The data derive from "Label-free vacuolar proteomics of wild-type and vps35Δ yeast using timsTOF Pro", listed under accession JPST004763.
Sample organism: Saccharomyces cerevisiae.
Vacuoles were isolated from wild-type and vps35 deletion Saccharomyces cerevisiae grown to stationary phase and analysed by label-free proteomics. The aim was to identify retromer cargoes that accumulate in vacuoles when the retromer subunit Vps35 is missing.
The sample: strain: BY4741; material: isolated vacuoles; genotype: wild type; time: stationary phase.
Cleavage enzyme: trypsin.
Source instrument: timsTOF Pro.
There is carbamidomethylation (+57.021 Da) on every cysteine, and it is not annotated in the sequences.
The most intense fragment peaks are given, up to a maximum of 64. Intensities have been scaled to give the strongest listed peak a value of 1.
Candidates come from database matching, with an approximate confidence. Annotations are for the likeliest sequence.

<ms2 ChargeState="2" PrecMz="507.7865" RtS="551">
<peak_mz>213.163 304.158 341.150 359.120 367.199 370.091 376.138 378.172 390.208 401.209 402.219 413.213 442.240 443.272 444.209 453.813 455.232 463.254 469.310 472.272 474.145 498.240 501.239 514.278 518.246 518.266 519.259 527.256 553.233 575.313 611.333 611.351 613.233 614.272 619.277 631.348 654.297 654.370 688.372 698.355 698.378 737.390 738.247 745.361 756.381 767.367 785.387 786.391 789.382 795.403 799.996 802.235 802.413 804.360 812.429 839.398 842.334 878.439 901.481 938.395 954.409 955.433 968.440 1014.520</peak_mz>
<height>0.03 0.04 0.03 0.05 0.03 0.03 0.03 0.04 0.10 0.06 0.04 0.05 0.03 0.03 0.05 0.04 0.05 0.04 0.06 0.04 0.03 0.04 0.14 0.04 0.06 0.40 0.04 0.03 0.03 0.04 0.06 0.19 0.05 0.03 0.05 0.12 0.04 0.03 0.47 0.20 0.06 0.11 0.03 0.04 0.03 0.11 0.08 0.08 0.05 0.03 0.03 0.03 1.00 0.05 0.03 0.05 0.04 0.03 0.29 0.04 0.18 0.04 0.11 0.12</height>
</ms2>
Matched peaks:
y(3)+ +NTR: 390.208
y(4)+ +Q: 518.266
y(5)+ +L: 631.348
y(6)+ +G: 688.372
y(7)+ +N: 802.413
y(8)+ +V: 901.481
y(4)-NH3+: 501.239
y(7)-NH3+: 785.387
y(8)-H2O++: 442.240
b(4)-NH3+: 367.199
int(NGLQ): 413.213
Peptide: IVNGLQNTR, probability 99%
Monoisotopic mass: 1013.5618 Da
Precursor error: -3.3 ppm
Intensity explained: 48%
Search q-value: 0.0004
Protein: Mitochondrial import inner membrane translocase subunit TIM8 (TIM8, P57744)
Taxon: Saccharomyces cerevisiae
Measured neutral mass: 1013.558 Da
Order not shown by the fragments: N7-R9